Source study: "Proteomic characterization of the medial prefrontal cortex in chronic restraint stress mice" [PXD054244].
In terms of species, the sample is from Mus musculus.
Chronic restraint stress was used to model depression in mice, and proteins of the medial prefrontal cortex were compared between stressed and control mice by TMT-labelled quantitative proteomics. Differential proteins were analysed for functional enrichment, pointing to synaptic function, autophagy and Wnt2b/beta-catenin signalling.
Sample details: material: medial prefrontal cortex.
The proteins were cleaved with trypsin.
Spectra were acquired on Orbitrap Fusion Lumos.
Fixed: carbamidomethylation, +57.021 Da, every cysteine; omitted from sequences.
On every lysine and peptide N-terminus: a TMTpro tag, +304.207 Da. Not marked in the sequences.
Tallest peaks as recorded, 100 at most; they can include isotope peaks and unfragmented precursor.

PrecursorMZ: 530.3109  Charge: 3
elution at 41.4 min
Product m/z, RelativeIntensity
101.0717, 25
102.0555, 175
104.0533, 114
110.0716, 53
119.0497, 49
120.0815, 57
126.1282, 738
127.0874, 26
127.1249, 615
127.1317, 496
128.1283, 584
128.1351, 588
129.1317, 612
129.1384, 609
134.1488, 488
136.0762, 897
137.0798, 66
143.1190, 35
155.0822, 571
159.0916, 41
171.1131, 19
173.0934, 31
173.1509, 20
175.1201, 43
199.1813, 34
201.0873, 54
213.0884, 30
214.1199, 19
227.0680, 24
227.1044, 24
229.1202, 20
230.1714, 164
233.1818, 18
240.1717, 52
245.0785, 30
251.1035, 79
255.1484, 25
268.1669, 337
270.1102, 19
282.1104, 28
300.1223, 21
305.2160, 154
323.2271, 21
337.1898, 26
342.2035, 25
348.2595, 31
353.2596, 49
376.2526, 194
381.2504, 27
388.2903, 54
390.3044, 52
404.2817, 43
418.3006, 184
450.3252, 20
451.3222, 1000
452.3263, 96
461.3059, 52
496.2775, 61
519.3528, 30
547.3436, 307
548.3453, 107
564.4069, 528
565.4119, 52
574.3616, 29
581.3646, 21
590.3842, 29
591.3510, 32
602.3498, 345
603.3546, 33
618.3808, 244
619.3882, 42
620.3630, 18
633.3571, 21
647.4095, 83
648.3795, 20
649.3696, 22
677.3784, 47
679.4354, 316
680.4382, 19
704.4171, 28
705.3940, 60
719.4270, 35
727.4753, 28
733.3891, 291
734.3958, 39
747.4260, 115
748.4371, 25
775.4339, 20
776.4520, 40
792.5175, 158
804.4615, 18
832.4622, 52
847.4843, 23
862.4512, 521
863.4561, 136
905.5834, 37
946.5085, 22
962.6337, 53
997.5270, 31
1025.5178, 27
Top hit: LEAEDYLK [secure]
Precursor error: +6.5 ppm | Backbone bonds with an ion: 7 of 7 | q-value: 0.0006 | Species: Mus musculus | Measured neutral mass: 1587.911 Da
Ions assigned:
451.3222,y1
136.0762,imm Y
126.1282,tag reporter
127.1249,tag reporter
129.1317,tag reporter
129.1384,tag reporter
128.1351,tag reporter
128.1283,tag reporter
564.4069,y2
862.4512,b5
127.1317,tag reporter
134.1488,tag reporter
547.3436,b2
618.3808,b3
418.3006,b1
102.0555,imm E
305.2160,tag ion
863.4561,b5 isotope
747.4260,b4
548.3453,b2 isotope
452.3263,y1 isotope
137.0798,imm Y isotope
201.0873,internal EA
565.4119,y2 isotope
390.3044,a1
619.3882,b3 isotope
719.4270,a4
997.5270,a6
173.0934,internal EA-CO
519.3528,a2
245.0785,internal ED
590.3842,a3
727.4753,y3
1025.5178,b6
227.0680,internal ED-H2O